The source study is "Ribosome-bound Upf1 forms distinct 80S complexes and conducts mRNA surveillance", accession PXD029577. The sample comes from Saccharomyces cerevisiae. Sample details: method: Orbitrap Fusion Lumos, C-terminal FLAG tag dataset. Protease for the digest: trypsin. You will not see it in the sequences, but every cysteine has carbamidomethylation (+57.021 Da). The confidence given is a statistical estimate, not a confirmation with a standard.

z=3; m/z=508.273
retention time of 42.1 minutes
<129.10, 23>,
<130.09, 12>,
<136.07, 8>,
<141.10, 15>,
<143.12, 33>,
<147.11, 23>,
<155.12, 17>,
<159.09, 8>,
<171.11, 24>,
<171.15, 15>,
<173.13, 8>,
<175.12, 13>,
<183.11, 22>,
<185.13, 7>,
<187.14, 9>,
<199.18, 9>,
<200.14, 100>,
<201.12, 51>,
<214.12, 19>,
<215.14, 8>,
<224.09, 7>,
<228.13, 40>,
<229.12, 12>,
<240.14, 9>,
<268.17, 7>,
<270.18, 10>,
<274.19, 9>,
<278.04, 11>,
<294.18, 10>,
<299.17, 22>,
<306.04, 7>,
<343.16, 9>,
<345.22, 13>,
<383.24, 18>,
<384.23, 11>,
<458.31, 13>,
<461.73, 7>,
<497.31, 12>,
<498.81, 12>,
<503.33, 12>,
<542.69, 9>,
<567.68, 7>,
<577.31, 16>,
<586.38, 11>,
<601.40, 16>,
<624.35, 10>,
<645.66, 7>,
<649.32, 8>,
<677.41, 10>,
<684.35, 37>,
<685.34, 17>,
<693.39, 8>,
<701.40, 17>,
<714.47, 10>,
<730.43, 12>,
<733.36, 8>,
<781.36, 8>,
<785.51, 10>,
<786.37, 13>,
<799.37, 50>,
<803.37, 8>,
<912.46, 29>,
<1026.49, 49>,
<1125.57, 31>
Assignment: NLAVVNLDWDHVK, probability 99%
Modified residues: none; Matched intensity: 57%; Cleavages seen: 9 of 12; From protein: Pre-rRNA-processing protein ESF1 (ESF1, Q06344); Position in protein: 148-160; Organism: Saccharomyces cerevisiae; Measured neutral mass: 1521.797 Da; Order not fixed by the main ion series: N1-L2, W9-D10, H11-V12
Peak annotations:
<129.10, 23> y1-H2O,
<130.09, 12> y1-NH3,
<136.07, 8> n/a,
<141.10, 15> n/a,
<143.12, 33> internal AV-CO,
<147.11, 23> y1,
<155.12, 17> n/a,
<159.09, 8> W immonium,
<171.11, 24> internal AV,
<171.15, 15> n/a,
<173.13, 8> n/a,
<175.12, 13> n/a,
<183.11, 22> n/a,
<185.13, 7> internal LA,
<187.14, 9> n/a,
<199.18, 9> n/a,
<200.14, 100> a2,
<201.12, 51> internal LD-CO,
<214.12, 19> internal VN,
<215.14, 8> n/a,
<224.09, 7> n/a,
<228.13, 40> b2,
<229.12, 12> internal LD,
<240.14, 9> n/a,
<268.17, 7> n/a,
<270.18, 10> internal AVV,
<274.19, 9> n/a,
<278.04, 11> n/a,
<294.18, 10> n/a,
<299.17, 22> b3,
<306.04, 7> n/a,
<343.16, 9> n/a,
<345.22, 13> n/a,
<383.24, 18> y3,
<384.23, 11> n/a,
<458.31, 13> n/a,
<461.73, 7> n/a,
<497.31, 12> b5,
<498.81, 12> n/a,
<503.33, 12> n/a,
<542.69, 9> n/a,
<567.68, 7> n/a,
<577.31, 16> n/a,
<586.38, 11> n/a,
<601.40, 16> n/a,
<624.35, 10> n/a,
<645.66, 7> n/a,
<649.32, 8> n/a,
<677.41, 10> n/a,
<684.35, 37> y5,
<685.34, 17> n/a,
<693.39, 8> n/a,
<701.40, 17> n/a,
<714.47, 10> n/a,
<730.43, 12> n/a,
<733.36, 8> n/a,
<781.36, 8> y6-H2O,
<785.51, 10> n/a,
<786.37, 13> n/a,
<799.37, 50> y6,
<803.37, 8> n/a,
<912.46, 29> y7,
<1026.49, 49> y8,
<1125.57, 31> y9